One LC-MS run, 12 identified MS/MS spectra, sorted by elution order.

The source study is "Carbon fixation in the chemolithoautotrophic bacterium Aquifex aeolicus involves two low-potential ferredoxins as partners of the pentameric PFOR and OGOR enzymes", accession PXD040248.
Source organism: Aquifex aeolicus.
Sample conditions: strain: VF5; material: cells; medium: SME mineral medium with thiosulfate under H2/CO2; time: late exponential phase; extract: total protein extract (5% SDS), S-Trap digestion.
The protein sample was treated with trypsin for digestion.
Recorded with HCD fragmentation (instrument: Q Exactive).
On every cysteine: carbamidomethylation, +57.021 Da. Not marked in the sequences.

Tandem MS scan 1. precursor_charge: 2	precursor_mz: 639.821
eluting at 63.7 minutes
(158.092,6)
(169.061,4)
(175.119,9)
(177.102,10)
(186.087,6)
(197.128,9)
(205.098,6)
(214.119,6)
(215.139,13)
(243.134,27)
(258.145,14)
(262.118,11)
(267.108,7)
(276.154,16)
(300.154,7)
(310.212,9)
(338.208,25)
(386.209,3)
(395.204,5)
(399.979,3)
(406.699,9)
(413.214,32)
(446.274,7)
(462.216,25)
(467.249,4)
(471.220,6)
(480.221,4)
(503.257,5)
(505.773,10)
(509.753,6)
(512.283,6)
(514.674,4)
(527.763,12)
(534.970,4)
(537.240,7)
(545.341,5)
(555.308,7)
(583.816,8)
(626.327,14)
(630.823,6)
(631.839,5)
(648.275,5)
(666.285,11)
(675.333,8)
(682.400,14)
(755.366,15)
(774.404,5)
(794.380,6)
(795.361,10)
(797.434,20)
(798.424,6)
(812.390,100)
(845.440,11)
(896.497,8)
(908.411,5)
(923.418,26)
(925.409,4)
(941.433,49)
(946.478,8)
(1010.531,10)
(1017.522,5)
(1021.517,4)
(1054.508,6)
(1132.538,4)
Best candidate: (-17.03)-QLLEGENVHEK, 0.99
Backbone bonds with an ion: 9 of 10
Organism: Aquifex aeolicus
Measured neutral mass: 1277.627 Da
Fragment matches: 276.154 -> y(2); 413.214 -> y(3); 512.283 -> y(4); 626.327 -> y(5); 755.366 -> y(6); 812.390 -> y(7); 406.699 -> y(7)++; 941.433 -> y(8); 471.220 -> y(8)++; 1054.508 -> y(9); 527.763 -> y(9)++; 338.208 -> b(3); 467.249 -> b(4); 1132.538 -> b(10); 258.145 -> y(2)-H2O; 395.204 -> y(3)-H2O; 794.380 -> y(7)-H2O; 795.361 -> y(7)-NH3; 923.418 -> y(8)-H2O; 462.216 -> y(8)-H2O++; 197.128 -> a(2); 310.212 -> a(3); 214.119 -> int(NV); 215.139 -> int(LE-CO); 243.134 -> int(LE); 267.108 -> int(HE); 300.154 -> int(LEG); 480.221 -> int(ENVH)

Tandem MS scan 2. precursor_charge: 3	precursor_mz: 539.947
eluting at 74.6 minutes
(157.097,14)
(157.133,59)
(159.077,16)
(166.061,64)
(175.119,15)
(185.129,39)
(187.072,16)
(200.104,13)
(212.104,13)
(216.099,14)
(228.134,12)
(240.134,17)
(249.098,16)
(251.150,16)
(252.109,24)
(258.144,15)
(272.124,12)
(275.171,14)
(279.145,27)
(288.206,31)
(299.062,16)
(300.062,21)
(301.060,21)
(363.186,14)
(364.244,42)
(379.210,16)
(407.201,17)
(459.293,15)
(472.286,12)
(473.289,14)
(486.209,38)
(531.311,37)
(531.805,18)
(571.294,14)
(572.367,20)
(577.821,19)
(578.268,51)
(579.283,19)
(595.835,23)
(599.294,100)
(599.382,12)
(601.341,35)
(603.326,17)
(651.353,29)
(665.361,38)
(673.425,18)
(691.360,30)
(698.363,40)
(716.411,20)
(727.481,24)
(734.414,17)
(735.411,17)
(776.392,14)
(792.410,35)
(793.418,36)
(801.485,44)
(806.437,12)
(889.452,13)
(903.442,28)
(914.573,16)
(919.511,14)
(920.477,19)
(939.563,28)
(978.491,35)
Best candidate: HAGGYLVQTLGGTSEK, 0.90
Backbone bonds with an ion: 6 of 15
Organism: Aquifex aeolicus
Measured neutral mass: 1616.819 Da
Fragment matches: 363.186 -> y(3); 691.360 -> y(7); 792.410 -> y(8); 920.477 -> y(9); 486.209 -> b(5); 599.294 -> b(6); 698.363 -> b(7); 258.144 -> y(2)-H2O; 903.442 -> y(9)-NH3; 216.099 -> int(GGT); 228.134 -> int(LGG)

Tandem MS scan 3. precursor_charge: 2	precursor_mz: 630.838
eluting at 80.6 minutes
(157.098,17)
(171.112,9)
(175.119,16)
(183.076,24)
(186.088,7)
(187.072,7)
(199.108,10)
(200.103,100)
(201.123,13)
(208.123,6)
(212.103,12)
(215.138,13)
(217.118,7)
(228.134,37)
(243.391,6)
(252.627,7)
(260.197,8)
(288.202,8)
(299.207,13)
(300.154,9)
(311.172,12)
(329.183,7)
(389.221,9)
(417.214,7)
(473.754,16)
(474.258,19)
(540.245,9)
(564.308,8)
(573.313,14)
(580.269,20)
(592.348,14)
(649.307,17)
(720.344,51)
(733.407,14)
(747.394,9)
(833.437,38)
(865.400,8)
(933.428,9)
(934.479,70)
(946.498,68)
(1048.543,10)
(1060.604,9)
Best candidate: VGAVTIATNMAGR, 0.99
Backbone bonds with an ion: 7 of 12
Organism: Aquifex aeolicus
Measured neutral mass: 1259.661 Da
Fragment matches: 175.119 -> y(1); 649.307 -> y(6); 720.344 -> y(7); 833.437 -> y(8); 417.214 -> y(8)++; 934.479 -> y(9); 157.098 -> b(2); 228.134 -> b(3); 329.183 -> int(GAVT)

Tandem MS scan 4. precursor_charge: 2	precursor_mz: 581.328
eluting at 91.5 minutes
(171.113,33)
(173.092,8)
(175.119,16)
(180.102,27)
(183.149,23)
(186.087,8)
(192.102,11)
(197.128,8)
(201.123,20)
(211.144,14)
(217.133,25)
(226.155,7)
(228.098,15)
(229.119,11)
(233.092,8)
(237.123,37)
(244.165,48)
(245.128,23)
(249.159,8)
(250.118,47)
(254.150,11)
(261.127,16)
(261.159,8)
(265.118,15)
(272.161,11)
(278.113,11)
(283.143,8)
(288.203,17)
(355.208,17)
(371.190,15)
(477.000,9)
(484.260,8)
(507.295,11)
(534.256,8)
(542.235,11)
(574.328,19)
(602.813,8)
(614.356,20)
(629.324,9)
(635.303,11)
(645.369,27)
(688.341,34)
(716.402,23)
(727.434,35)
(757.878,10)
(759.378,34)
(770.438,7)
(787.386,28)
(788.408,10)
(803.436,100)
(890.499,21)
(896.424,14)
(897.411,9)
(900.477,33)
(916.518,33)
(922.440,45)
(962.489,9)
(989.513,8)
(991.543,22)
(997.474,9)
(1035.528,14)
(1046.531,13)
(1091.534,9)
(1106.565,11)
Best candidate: GITYIQEIPK, 0.99
Backbone bonds with an ion: 5 of 9
Organism: Aquifex aeolicus
Measured neutral mass: 1160.641 Da
Fragment matches: 244.165 -> y(2); 614.356 -> y(5); 727.434 -> y(6); 890.499 -> y(7); 991.543 -> y(8); 171.113 -> b(2); 272.161 -> b(3); 226.155 -> y(2)-H2O; 254.150 -> b(3)-H2O; 900.477 -> b(8)-H2O; 371.190 -> int(IQE); 534.256 -> int(YIQE)
Further peaks fit a co-eluting peptide: NYGQTAAIYAGFEHAK (3+), giving 278.113 -> b(2); 355.208 -> y(3); 688.341 -> y(6); 759.378 -> y(7); 922.440 -> y(8); 1035.528 -> y(9); 1106.565 -> y(10)

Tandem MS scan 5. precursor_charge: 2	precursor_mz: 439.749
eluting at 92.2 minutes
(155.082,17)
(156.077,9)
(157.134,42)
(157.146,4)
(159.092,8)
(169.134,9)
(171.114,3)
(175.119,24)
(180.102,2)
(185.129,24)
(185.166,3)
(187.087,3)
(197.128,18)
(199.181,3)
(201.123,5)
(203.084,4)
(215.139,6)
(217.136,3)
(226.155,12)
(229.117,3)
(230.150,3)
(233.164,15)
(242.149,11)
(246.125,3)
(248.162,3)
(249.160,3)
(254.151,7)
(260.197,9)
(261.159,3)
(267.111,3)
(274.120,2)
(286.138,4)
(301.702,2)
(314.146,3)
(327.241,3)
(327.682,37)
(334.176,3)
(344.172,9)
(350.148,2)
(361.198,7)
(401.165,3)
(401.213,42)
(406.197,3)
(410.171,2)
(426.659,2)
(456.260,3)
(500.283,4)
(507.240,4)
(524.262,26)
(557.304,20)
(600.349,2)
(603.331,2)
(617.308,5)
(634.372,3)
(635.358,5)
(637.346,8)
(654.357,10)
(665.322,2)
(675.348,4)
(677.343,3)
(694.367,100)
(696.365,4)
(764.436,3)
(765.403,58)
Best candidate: LAGLYWR, 0.99
Backbone bonds with an ion: 6 of 6
Organism: Aquifex aeolicus
Measured neutral mass: 877.483 Da
Fragment matches: 175.119 -> y(1); 361.198 -> y(2); 524.262 -> y(3); 637.346 -> y(4); 694.367 -> y(5); 765.403 -> y(6); 185.129 -> b(2); 242.149 -> b(3); 344.172 -> y(2)-NH3; 507.240 -> y(3)-NH3; 677.343 -> y(5)-NH3; 500.283 -> b(5)-H2O; 157.134 -> a(2); 171.114 -> int(GL); 334.176 -> int(GLY); 350.148 -> int(YW); 159.092 -> W immonium

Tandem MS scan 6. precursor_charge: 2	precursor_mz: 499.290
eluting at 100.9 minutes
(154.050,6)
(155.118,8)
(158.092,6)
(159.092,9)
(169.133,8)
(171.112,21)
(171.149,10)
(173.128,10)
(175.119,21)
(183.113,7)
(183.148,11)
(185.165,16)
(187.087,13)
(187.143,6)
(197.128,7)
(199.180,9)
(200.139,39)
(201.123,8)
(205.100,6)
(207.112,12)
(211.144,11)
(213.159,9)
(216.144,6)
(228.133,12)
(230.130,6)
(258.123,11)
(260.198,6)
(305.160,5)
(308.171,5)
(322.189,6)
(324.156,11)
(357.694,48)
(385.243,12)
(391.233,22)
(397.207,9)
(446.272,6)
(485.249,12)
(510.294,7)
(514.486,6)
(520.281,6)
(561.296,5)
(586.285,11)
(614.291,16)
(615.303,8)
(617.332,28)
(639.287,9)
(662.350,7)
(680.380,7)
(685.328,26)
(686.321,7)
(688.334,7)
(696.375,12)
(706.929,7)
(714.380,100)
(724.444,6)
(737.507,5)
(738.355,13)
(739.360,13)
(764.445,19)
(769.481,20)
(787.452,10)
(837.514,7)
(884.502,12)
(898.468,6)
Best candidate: LGLPPEPFK, 0.99
Backbone bonds with an ion: 5 of 8
Organism: Aquifex aeolicus
Measured neutral mass: 996.565 Da
Fragment matches: 391.233 -> y(3); 520.281 -> y(4); 617.332 -> y(5); 714.380 -> y(6); 357.694 -> y(6)++; 171.112 -> b(2); 696.375 -> y(6)-H2O; 324.156 -> int(PPE)

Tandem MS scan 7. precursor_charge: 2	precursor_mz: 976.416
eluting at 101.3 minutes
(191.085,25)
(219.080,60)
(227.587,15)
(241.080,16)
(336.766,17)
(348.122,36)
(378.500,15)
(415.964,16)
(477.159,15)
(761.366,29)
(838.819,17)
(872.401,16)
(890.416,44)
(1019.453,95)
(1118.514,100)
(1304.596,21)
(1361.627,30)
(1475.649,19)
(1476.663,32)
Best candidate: M(+15.99)AEENGWVEEEEEQVK, 0.99
Backbone bonds with an ion: 9 of 15
Organism: Aquifex aeolicus
Measured neutral mass: 1950.817 Da
Fragment matches: 761.366 -> y(6); 890.416 -> y(7); 1019.453 -> y(8); 1118.514 -> y(9); 1304.596 -> y(10); 1361.627 -> y(11); 1475.649 -> y(12); 219.080 -> b(2); 348.122 -> b(3); 477.159 -> b(4); 872.401 -> y(7)-H2O; 191.085 -> a(2); 1476.663 -> y(12) isotope

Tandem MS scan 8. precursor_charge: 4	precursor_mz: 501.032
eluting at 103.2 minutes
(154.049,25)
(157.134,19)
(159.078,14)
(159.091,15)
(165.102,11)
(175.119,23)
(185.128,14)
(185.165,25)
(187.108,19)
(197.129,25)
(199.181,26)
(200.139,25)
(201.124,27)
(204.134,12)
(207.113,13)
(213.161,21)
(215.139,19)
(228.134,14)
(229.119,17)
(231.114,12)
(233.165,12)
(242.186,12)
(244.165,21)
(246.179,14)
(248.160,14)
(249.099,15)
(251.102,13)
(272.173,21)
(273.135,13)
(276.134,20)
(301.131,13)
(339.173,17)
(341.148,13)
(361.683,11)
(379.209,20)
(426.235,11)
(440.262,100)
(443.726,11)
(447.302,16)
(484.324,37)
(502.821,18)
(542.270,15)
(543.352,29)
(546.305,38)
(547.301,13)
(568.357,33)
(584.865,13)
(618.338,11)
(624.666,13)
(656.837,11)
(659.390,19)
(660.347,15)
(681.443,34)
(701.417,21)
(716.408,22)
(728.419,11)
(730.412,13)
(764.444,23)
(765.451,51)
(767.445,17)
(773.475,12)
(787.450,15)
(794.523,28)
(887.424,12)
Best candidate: LQHYYQFQVILKPAPR, 0.99
Backbone bonds with an ion: 10 of 15
Organism: Aquifex aeolicus
Measured neutral mass: 2000.099 Da
Fragment matches: 175.119 -> y(1); 272.173 -> y(2); 440.262 -> y(4); 568.357 -> y(5); 681.443 -> y(6); 794.523 -> y(7); 447.302 -> y(8)++; 584.865 -> y(10)++; 379.209 -> b(3); 542.270 -> b(4); 502.821 -> y(9)-NH3++

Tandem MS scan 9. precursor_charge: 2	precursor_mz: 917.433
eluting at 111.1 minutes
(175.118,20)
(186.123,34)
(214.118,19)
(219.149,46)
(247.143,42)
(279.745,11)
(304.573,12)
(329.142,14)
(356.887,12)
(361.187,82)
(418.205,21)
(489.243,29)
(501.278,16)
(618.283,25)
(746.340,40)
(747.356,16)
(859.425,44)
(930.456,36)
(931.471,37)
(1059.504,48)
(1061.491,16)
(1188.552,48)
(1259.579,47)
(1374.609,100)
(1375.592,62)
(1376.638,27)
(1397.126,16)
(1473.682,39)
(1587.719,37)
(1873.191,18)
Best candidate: FVNVDAEEALQEANER, 0.99
Backbone bonds with an ion: 13 of 15
Organism: Aquifex aeolicus
Measured neutral mass: 1832.851 Da
Fragment matches: 175.118 -> y(1); 418.205 -> y(3); 489.243 -> y(4); 618.283 -> y(5); 746.340 -> y(6); 859.425 -> y(7); 930.456 -> y(8); 1059.504 -> y(9); 1188.552 -> y(10); 1259.579 -> y(11); 1374.609 -> y(12); 1473.682 -> y(13); 1587.719 -> y(14); 247.143 -> b(2); 361.187 -> b(3); 219.149 -> a(2); 186.123 -> int(VN-CO); 214.118 -> int(VN); 329.142 -> int(NVD)

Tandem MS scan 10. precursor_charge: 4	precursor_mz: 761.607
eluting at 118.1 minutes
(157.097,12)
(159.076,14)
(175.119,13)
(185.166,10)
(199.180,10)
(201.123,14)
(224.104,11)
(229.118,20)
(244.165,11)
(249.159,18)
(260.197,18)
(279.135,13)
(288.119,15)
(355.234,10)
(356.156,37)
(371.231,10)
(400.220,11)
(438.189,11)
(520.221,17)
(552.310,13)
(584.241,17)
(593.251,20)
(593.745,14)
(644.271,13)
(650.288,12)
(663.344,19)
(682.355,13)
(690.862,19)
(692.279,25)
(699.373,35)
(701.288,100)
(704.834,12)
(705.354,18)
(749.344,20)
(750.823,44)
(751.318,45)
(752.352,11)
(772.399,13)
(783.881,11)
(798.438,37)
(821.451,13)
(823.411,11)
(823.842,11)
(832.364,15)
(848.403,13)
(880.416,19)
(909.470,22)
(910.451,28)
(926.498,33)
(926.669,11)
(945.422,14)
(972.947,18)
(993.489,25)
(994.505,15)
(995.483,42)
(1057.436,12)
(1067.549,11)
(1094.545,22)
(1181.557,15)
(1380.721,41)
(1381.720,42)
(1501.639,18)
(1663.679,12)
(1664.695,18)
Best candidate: HYHNTTDTSQTDVYPSGNVQVFYELK, 0.90
Backbone bonds with an ion: 11 of 25
Organism: Aquifex aeolicus
Measured neutral mass: 3042.399 Da
Fragment matches: 260.197 -> y(2); 552.310 -> y(4); 699.373 -> y(5); 798.438 -> y(6); 926.498 -> y(7); 1380.721 -> y(12); 690.862 -> y(12)++; 772.399 -> y(13)++; 438.189 -> b(3); 1057.436 -> b(9); 593.251 -> b(10)++; 701.288 -> b(12)++; 750.823 -> b(13)++; 832.364 -> b(14)++; 371.231 -> y(3)-H2O; 682.355 -> y(5)-NH3; 909.470 -> y(7)-NH3; 520.221 -> b(9)-H2O++; 584.241 -> b(10)-H2O++; 692.279 -> b(12)-H2O++; 823.842 -> b(14)-NH3++; 356.156 -> int(PSGN); 751.318 -> b(13)++ isotope; 1381.720 -> y(12) isotope

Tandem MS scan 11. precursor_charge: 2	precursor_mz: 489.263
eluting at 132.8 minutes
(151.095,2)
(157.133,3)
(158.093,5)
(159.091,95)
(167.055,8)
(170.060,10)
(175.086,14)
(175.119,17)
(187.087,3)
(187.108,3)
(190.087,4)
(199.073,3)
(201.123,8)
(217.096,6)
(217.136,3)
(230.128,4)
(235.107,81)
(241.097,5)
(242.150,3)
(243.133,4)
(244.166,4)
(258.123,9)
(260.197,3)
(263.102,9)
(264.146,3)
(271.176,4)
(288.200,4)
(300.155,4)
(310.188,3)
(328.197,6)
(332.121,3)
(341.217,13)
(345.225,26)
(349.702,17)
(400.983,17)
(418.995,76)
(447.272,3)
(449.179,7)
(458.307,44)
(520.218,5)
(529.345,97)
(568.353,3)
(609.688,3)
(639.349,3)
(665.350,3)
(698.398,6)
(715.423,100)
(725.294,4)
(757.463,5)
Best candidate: DFWALGLR, 0.99
Backbone bonds with an ion: 6 of 7
Organism: Aquifex aeolicus
Measured neutral mass: 976.511 Da
Fragment matches: 175.119 -> y(1); 288.200 -> y(2); 345.225 -> y(3); 458.307 -> y(4); 529.345 -> y(5); 715.423 -> y(6); 263.102 -> b(2); 449.179 -> b(3); 520.218 -> b(4); 158.093 -> y(1)-NH3; 271.176 -> y(2)-NH3; 328.197 -> y(3)-NH3; 698.398 -> y(6)-NH3; 349.702 -> y(6)-NH3++; 235.107 -> a(2); 230.128 -> int(WA-CO); 242.150 -> int(ALG); 258.123 -> int(WA); 159.091 -> W immonium

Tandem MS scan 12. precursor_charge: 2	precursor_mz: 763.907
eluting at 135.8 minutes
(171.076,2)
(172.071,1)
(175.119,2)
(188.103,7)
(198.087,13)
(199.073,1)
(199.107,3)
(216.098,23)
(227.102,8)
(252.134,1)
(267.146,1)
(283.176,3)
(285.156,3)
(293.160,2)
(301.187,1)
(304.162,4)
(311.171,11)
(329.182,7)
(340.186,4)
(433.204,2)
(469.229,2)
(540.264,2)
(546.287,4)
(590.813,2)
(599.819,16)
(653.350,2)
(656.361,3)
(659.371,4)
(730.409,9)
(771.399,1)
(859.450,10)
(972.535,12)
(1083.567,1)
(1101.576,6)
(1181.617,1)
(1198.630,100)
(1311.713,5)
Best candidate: NTLPELEALLEER, 0.99
Backbone bonds with an ion: 11 of 12
Organism: Aquifex aeolicus
Measured neutral mass: 1525.799 Da
Fragment matches: 175.119 -> y(1); 304.162 -> y(2); 433.204 -> y(3); 546.287 -> y(4); 659.371 -> y(5); 730.409 -> y(6); 859.450 -> y(7); 972.535 -> y(8); 1101.576 -> y(9); 1198.630 -> y(10); 599.819 -> y(10)++; 1311.713 -> y(11); 656.361 -> y(11)++; 216.098 -> b(2); 329.182 -> b(3); 1083.567 -> y(9)-H2O; 590.813 -> y(10)-H2O++; 198.087 -> b(2)-H2O; 199.073 -> b(2)-NH3; 311.171 -> b(3)-H2O; 188.103 -> a(2); 301.187 -> a(3); 199.107 -> int(PE-CO); 227.102 -> int(PE); 340.186 -> int(LPE); 469.229 -> int(PELE); 540.264 -> int(PELEA); 653.350 -> int(PELEAL)